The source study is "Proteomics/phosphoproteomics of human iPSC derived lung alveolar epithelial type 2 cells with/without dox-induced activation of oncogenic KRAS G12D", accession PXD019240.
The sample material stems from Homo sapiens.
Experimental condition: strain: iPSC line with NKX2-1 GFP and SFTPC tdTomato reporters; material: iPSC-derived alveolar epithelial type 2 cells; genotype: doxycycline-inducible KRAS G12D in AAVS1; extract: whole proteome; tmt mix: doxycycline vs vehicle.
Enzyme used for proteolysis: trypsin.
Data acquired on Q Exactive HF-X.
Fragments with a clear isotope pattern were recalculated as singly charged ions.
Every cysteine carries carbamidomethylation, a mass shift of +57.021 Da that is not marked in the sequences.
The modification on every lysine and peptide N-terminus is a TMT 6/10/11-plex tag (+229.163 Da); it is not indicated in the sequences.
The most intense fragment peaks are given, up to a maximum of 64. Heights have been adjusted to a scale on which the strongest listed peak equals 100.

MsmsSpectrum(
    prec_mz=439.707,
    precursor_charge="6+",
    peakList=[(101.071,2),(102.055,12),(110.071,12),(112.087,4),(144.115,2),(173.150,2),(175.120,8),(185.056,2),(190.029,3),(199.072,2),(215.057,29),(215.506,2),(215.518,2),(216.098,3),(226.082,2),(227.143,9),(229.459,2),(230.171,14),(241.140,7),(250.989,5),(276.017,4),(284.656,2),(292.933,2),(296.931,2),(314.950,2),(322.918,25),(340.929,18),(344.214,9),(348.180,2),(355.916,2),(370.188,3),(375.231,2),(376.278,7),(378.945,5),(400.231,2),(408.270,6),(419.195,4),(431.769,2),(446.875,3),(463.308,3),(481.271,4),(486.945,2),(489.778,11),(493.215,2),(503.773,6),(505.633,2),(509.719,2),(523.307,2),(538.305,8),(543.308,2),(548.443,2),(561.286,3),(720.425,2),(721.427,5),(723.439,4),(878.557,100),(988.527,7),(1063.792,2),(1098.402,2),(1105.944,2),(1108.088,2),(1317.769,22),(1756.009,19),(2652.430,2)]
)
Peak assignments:
376.278 y1+
463.308 y2+
503.773 y6++
561.286 y7++
344.214 b1+
481.271 b2+
241.140 b2++
284.656 b3++
370.188 b5++
988.527 y6-H2O+
102.055 immonium E
110.071 immonium H
112.087 immonium R-NH3
230.171 intact tag
Assignment: NHSGNDERDEEDEERESK - 90%
Share of listed intensity explained: 21%; Bonds covered: 8 of 17; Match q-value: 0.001; Species: Homo sapiens; Measured neutral mass: 2632.198 Da; Order taken from the database: G4-N5, D6-E11, E13-E16